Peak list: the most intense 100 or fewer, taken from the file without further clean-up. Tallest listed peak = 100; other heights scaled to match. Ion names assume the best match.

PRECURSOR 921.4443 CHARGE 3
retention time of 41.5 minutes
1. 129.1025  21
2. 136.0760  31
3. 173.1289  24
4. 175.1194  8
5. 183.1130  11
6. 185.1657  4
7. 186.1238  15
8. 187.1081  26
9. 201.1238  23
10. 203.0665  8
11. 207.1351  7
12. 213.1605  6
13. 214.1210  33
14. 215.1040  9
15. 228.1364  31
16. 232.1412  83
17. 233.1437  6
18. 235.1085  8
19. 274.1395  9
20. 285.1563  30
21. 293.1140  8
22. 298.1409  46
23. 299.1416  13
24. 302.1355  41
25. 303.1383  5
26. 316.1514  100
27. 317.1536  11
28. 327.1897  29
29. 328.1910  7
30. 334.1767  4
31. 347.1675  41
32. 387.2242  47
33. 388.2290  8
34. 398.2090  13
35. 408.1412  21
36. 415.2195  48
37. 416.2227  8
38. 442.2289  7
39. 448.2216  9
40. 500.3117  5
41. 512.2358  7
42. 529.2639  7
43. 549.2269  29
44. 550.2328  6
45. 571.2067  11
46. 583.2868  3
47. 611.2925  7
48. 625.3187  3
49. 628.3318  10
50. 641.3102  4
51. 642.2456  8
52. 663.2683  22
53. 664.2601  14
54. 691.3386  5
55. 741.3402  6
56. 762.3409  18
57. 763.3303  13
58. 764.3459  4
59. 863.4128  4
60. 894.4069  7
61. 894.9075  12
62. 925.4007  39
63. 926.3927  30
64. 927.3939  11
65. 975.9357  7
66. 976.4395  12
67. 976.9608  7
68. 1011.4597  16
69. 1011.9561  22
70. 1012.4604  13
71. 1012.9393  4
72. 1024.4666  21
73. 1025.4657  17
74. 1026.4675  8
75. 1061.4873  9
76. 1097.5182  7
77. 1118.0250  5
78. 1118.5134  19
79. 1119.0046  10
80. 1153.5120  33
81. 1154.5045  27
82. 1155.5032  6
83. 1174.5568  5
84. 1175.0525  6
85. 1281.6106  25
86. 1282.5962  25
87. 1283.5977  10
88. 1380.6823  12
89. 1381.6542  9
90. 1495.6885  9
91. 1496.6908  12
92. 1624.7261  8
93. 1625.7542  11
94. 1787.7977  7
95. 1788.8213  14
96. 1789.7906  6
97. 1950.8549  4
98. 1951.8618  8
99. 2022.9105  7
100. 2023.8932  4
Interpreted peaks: 175.1194 y1 +R, 232.1412 y2 +G, 347.1675 y3 +D, 549.2269 y5 +SD, 663.2683 y6 +N, 762.3409 y7 +V, 925.4007 y8 +Y, 1024.4666 y9 +V, 1153.5120 y10 +E, 1281.6106 y11 +K, 641.3102 y11²⁺, 1380.6823 y12 +V, 1495.6885 y13 +D, 1624.7261 y14 +E, 1787.7977 y15 +Y, 894.4069 y15²⁺, 1950.8549 y16 +Y, 975.9357 y16²⁺, 1011.4597 y17²⁺ +A, 1118.0250 y19²⁺ +NV, 1174.5568 y20²⁺ +I, 201.1238 b2 +IS, 316.1514 b3 +D, 415.2195 b4 +V, 183.1130 b2-H2O, 298.1409 b3-H2O, 625.3187 b6-NH3, 173.1289 a2, 387.2242 a4, 1381.6542 parent²⁺, 185.1657 int VI-CO, 186.1238 int NV-CO, 187.1081 int DV-CO, 203.0665 int SD, 213.1605 int VI, 214.1210 int NV, 215.1040 int DV, 228.1364 int IN, 235.1085 int AY, 285.1563 int NVA, 293.1140 int YE, 302.1355 int SDV, 334.1767 int VAY, 408.1412 int YED, 442.2289 int DVIN, 448.2216 int NVAY, 571.2067 int YYED, 136.0760 immonium Y, 233.1437 y2 iso1, 299.1416 b3-H2O iso1, 303.1383 int SDV iso1, 317.1536 b3 iso1, 388.2290 a4 iso1, 416.2227 b4 iso1, 550.2328 y5 iso1, 894.9075 y15²⁺ iso1, 976.4395 y16²⁺ iso1, 1011.9561 y17²⁺ iso1, 1012.4604 y17²⁺ iso2, 1025.4657 y9 iso1, 1026.4675 y9 iso2, 1175.0525 y20²⁺ iso1, 1496.6908 y13 iso1, 1951.8618 y16 iso1
Proposed peptide: ISDVINVAYYEDVKEVYVNSDDGR
Certainty: near certain, 99%
Could also be: none found
Formula: C121H184N30O44; Calculated mass: 2761.3083 Da; Error: +1.0 ppm; Backbone bonds with an ion: 20 of 23; Protein match: DNA-directed RNA polymerase subunit beta (PF1564, Q8U0M3); Precursor neutral mass: 2761.311 Da

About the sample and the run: In terms of species, the sample is from Pyrococcus furiosus. Sample details: material: His-tag affinity eluate from cell lysate; genotype: His-tagged rpoD (RNA polymerase subunit D); treatment: pulldown bait: His-tagged RNA polymerase; time: 12 hours growth; medium: half-strength SME with yeast extract, peptone, pyruvate; setting: 95 °C, anaerobic. Proteins were subjected to digestion with trypsin. MS used: Q Exactive HF.